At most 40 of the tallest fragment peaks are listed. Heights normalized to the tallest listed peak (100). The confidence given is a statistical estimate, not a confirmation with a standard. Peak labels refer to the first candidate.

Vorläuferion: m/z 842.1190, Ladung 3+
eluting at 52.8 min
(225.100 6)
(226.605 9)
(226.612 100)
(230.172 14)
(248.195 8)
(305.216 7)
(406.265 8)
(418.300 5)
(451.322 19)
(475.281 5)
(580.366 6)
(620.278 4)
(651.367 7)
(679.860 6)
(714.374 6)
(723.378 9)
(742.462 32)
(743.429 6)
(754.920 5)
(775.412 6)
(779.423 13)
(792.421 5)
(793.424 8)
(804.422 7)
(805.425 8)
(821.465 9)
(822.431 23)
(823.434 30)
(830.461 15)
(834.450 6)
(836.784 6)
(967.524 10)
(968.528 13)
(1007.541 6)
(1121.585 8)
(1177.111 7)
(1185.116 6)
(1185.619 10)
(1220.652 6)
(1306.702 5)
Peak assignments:
| m/z | ion |
|---|---|
| 451.322 | y1 +K(tmtpro) |
| 580.366 | y2 +E |
| 743.429 | y3 +Y |
| 830.461 | y4 +S |
| 967.524 | y5 +H |
| 406.265 | b1 +(tmtpro)-T |
| 651.367 | b4 +SSA |
| 779.423 | b5 +Q |
| 1007.541 | b7 +VE |
| 1121.585 | b9 +GG |
| 1220.652 | b10 +V |
| 475.281 | b2-H2O |
| 305.216 | whole tag |
| 968.528 | y5 isotope |
Plausible peptides:
1. (tmtpro)-TSSAQVEGGVHSLHSYEK(tmtpro) [0.99]
Error: +5.4 ppm; Backbone bonds with an ion: 11 of 17; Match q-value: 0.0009; Protein match: Inosine-5'-monophosphate dehydrogenase 2 (Impdh2, P24547); Position in protein: 494-511; Organism: Mus musculus; Precursor neutral mass: 2523.335 Da; Order taken from the database: S2-A4, V6-E7, H11-L13

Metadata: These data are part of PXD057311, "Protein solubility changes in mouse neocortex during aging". This one is from Mus musculus. Proteolysis was carried out with trypsin. Precursors were fragmented using HCD; instrument: Orbitrap Exploris 480.